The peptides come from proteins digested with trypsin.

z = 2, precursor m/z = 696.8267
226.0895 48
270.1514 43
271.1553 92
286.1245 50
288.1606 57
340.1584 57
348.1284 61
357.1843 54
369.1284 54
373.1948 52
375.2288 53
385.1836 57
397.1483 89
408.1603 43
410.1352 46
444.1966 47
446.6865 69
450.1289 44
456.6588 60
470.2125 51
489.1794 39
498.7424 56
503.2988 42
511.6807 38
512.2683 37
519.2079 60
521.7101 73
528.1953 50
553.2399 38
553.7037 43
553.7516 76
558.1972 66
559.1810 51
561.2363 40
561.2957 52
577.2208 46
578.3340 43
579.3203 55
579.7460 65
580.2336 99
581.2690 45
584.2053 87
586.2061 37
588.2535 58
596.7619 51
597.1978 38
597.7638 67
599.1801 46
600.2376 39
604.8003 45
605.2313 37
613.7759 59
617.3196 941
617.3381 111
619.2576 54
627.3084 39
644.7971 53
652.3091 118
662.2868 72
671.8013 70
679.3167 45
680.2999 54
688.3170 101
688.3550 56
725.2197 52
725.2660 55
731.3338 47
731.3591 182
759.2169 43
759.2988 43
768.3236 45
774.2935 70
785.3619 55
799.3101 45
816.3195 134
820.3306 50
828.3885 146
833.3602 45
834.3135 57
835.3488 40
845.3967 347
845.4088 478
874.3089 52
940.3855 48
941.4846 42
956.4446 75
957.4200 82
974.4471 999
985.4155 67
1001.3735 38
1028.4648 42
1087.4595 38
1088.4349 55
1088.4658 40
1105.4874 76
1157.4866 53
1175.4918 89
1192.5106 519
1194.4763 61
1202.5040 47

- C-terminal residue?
  R, that is, arginine.

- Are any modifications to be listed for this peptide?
  None to report.

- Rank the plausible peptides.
  - SLSMENNGWAQR [0.99]

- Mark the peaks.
  b(3) = 288.1606, y(3)-NH3 = 357.1843, internal MENN = 489.1794, y(9)²⁺ = 553.2399, y(10)-NH3²⁺ = 588.2535, y(10)²⁺ = 596.7619, y(5) = 617.3196, y(11)-NH3²⁺ = 644.7971, b(6) = 662.2868, parent-NH3²⁺ = 688.3170, y(6) = 731.3591, b(7)-NH3 = 759.2988, b(8)-NH3 = 816.3195, y(7)-NH3 = 828.3885, b(8) = 833.3602, y(7) = 845.3967, y(8)-H2O = 956.4446, y(8)-NH3 = 957.4200, y(8) = 974.4471, y(9)-H2O = 1087.4595, y(9)-NH3 = 1088.4658, y(9) = 1105.4874, y(10)-NH3 = 1175.4918, y(10) = 1192.5106

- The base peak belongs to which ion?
  The annotation at m/z 974.4471 is y(8), which stands for the last 8 residues (ENNGWAQR), charge 1+.

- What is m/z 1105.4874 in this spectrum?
  The ion y(9) gives the peak at m/z 1105.4874; it corresponds to the last 9 residues (MENNGWAQR), charge 1+.